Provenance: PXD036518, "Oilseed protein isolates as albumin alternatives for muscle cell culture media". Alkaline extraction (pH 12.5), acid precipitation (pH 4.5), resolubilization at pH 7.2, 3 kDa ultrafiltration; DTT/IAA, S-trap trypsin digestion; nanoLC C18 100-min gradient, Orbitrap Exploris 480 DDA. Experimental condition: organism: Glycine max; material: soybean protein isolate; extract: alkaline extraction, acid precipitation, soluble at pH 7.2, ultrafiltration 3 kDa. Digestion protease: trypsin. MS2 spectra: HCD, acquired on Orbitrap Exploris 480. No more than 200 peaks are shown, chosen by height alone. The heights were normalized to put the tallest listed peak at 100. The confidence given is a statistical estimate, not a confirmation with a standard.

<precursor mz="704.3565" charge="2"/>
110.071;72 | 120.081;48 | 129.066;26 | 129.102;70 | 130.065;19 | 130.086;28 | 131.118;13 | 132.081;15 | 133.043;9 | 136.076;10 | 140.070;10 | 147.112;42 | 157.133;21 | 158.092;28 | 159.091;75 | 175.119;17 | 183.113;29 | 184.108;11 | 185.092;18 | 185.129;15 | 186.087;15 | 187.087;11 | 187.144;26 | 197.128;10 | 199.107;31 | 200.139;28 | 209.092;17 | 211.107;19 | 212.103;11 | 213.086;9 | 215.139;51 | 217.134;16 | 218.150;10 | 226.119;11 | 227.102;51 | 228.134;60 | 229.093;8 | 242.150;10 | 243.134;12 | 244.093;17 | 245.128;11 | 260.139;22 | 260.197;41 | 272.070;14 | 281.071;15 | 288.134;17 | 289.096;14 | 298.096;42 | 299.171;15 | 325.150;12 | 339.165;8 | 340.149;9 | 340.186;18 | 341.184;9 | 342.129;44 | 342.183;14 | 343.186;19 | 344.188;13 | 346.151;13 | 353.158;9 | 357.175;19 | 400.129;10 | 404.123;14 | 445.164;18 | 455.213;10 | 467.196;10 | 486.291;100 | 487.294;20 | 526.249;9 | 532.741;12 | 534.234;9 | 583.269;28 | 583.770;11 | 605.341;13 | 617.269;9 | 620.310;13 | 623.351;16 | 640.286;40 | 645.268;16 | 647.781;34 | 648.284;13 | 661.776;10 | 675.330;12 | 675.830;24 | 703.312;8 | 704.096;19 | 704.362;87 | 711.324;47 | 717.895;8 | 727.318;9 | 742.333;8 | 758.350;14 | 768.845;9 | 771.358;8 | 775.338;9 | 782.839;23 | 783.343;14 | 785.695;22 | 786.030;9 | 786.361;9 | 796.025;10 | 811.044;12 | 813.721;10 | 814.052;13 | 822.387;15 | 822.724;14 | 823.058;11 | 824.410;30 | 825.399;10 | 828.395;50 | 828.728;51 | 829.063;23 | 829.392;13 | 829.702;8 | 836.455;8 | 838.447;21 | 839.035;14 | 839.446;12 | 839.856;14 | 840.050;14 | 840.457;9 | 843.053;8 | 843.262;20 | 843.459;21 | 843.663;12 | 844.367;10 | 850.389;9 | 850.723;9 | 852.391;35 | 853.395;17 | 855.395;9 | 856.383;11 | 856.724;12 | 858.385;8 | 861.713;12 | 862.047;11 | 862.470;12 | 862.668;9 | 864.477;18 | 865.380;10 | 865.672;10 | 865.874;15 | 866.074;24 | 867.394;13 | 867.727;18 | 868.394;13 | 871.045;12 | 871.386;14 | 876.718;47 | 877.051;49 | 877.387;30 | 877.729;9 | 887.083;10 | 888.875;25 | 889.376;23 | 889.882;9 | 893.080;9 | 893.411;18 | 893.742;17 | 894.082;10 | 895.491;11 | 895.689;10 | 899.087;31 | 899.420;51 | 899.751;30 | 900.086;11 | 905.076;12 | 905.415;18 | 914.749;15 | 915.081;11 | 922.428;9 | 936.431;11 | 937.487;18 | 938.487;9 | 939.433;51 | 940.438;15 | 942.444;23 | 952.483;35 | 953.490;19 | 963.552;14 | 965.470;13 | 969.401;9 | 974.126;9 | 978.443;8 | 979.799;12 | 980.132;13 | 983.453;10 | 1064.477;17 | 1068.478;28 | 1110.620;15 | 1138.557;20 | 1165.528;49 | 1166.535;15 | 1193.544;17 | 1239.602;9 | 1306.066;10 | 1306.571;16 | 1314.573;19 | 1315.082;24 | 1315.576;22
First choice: C(cam)HFVGIDIFTAK 70%
Neutral mass: 1406.698 Da
Fragment assignments: 147.112 y1 | 218.150 y2 | 864.477 y8 | 963.552 y9 | 1110.620 y10 | 298.096 b2 | 445.164 b3 | 942.444 b8 | 129.102 y1-H2O | 130.086 y1-NH3 | 200.139 y2-H2O | 133.043 a1 | 110.071 H immonium | 120.081 F immonium